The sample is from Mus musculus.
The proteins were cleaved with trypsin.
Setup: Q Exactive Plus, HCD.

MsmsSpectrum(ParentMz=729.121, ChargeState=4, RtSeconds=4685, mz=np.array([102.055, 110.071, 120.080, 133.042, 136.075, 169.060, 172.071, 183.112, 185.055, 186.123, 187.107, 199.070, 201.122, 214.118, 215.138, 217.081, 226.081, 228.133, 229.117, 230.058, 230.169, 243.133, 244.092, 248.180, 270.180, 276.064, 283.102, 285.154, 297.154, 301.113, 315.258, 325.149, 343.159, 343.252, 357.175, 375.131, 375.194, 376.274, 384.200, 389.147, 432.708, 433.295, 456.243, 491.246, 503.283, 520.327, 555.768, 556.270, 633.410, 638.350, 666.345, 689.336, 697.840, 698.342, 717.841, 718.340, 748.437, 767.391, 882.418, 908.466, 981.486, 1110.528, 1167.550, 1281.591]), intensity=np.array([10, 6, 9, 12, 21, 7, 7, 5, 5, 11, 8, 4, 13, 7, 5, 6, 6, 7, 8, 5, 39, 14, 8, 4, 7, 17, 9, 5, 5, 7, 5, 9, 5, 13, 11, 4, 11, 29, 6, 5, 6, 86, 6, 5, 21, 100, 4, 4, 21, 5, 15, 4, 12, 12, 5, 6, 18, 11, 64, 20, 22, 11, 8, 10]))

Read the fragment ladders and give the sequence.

The precursor at m/z 729.121 with charge 4+ has a neutral mass of 2912.455 Da.

From the C-terminus, the y series, with water plus one proton (19.018) as its origin:
y1 376.274: +357.256 = K(+229.16)
y2 433.295: +57.021 = G
y3 520.327: +87.032 = S
y4 633.410: +113.083 = L/I
y5 748.437: +115.027 = D
y6 908.466: +160.029 = C(+57.02)
Whole peptide (MH+) minus the last y ion: 2005.00 = a gap (residues unknown)

b series, read from the N-terminus, beginning at a proton (1.007):
b1 343.252: +342.245 = L/I with the terminal +229.16
b2 503.283: +160.031 = C(+57.02)
b3 666.345: +163.062 = Y
b4 767.391: +101.046 = T
b5 882.418: +115.027 = D
b6 981.486: +99.068 = V
b7 1110.528: +129.042 = E
b8 1167.550: +57.022 = G
b9 1281.591: +114.041 = N

b 1281.591 plus y 908.466 differs from the neutral mass plus two protons by 724.41 = a gap (residues unknown)

Reading, N- to C-terminus: (tmt)-LC(cam)YTDVEGN{724.41}C(cam)DLSGK(tmt) (unresolved stretches are given as masses). Leu and Ile weigh the same, so both are written L.

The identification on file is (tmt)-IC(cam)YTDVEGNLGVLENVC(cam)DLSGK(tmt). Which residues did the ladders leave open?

724.41: LGVLENV, 724.412 by calculation
Whole peptide: calculated 2912.467 Da, measured 2912.455.

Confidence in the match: firm, 99%
Annotation: 102.055 (immonium E), 133.042 (immonium C(cam)), 136.075 (immonium Y), 172.071 (internal GN), 183.112 (internal LS-H2O), 186.123 (internal NV-CO), 199.070 (internal TD-H2O), 201.122 (internal LS), 214.118 (internal NV), 215.138 (internal LE-CO), 217.081 (internal TD), 226.081 (internal EN-H2O), 228.133 (internal NL), 229.117 (internal VE), 230.169 (intact tag), 243.133 (internal LE), 244.092 (internal EN), 270.180 (internal LGV), 276.064 (internal C(cam)D), 283.102 (internal EGN-H2O), 285.154 (internal GNL), 301.113 (internal EGN), 315.258 (a1), 325.149 (internal ENV-H2O), 343.159 (internal ENV), 343.252 (b1), 357.175 (internal LEN), 375.131 (internal VC(cam)D), 376.274 (y1), 389.147 (internal C(cam)DL), 433.295 (y2), 456.243 (internal VLEN), 503.283 (b2), 520.327 (y3), 633.410 (y4), 638.350 (a3), 666.345 (b3), 748.437 (y5), 767.391 (b4), 882.418 (b5), 908.466 (y6), 981.486 (b6), 1110.528 (b7), 1167.550 (b8), 1281.591 (b9)